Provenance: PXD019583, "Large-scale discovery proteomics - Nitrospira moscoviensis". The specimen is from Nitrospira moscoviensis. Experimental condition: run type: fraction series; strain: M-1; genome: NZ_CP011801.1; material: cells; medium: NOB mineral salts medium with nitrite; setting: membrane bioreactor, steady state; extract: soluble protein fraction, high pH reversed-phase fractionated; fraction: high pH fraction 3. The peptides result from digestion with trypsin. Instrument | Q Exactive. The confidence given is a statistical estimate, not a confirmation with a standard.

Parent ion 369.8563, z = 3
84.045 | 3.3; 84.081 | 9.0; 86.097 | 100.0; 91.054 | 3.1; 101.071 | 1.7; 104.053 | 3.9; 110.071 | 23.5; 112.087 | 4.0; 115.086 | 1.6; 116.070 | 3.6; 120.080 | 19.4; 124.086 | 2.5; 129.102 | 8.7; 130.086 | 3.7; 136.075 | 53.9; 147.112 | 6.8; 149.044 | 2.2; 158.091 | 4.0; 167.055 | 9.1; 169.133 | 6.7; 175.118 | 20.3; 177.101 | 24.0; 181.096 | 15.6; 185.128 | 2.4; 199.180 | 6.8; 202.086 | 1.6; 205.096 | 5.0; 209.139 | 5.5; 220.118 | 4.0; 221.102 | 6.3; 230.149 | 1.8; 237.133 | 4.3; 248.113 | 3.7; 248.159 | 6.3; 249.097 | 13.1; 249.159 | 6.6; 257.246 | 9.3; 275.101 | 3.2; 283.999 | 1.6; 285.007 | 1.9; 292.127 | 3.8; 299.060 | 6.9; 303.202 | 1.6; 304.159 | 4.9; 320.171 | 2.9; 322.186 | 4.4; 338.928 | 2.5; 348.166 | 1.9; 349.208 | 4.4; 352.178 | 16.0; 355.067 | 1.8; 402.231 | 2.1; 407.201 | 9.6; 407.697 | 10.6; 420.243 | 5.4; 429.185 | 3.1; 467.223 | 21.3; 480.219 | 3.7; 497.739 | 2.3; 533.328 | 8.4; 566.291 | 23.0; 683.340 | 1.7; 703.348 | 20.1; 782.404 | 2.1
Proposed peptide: LYQHVYER
Confidence: firm
Modified residues: none
Formula: C51H74N14O14
Theoretical neutral mass: 1106.5509 Da
Error: -3.4 ppm
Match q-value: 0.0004
Organism: Nitrospira moscoviensis
Neutral mass: 1106.547 Da
Residues the ladder does not order: Y2-Q3
Interpreted peaks:
imm(L/I): 86.097
imm(Y): 136.075
imm(H): 110.071
y4: 566.291
y3: 467.223
y1: 175.118
y5: 703.348
y5(2+): 352.178
y6-NH3(2+): 407.697
y6-H2O(2+): 407.201
a2: 249.159
HV-CO internal: 209.139
y2: 304.159
HV internal: 237.133
imm(R-NH3): 112.087
y1-NH3: 158.091
YQ internal: 292.127
imm(E-H2O): 84.045
YQH internal: 429.185
y7(2+): 497.739
imm(Q): 101.071